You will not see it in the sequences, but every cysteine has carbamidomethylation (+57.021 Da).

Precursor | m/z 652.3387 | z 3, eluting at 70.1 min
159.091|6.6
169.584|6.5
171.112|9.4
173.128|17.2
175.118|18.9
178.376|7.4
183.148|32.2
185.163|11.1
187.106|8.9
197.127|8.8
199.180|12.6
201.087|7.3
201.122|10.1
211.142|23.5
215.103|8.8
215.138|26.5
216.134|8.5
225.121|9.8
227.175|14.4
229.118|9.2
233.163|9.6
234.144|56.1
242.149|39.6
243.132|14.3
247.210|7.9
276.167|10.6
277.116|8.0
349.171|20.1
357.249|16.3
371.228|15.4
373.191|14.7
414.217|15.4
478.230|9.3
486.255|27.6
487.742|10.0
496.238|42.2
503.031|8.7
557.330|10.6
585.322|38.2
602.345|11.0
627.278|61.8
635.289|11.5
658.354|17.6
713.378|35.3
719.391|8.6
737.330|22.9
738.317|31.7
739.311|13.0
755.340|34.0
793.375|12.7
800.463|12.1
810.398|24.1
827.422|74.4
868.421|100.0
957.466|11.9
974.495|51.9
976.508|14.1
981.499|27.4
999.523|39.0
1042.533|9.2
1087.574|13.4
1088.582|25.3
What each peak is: 187.106 -> int(DV-CO) | 199.180 -> int(IL-CO) | 215.103 -> int(DV) | 215.138 -> int(LE-CO) | 216.134 -> y2-H2O | 225.121 -> int(LE-H2O) | 227.175 -> int(IL) | 234.144 -> y2 | 242.149 -> int(LQ) | 243.132 -> int(LE) | 349.171 -> y3 | 371.228 -> b3 | 373.191 -> int(LQM) | 414.217 -> b7++ | 478.230 -> y4-H2O | 486.255 -> b4 | 496.238 -> y4 | 557.330 -> a5 | 585.322 -> b5 | 627.278 -> y5 | 713.378 -> b6 | 737.330 -> y6-H2O | 755.340 -> y6 | 810.398 -> b7-NH3 | 827.422 -> b7 | 868.421 -> y7 | 957.466 -> b8-NH3 | 974.495 -> b8 | 981.499 -> y8 | 1087.574 -> b9
Hits:
1. KLEDVQNFILQMFDSK, 0.99
Calculated mass: 1953.9870 Da; Precursor mass error: +3.7 ppm; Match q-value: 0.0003; Precursor neutral mass: 1953.994 Da

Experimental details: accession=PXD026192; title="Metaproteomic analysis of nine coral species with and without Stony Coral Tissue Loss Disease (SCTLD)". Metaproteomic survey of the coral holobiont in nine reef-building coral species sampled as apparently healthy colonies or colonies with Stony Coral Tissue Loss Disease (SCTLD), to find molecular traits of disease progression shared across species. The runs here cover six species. Sample details: organism: Dichocoenia stokesii; material: coral nubbin (tissue with skeleton). The proteins underwent trypsin digestion. The instrument used was Orbitrap Fusion Lumos.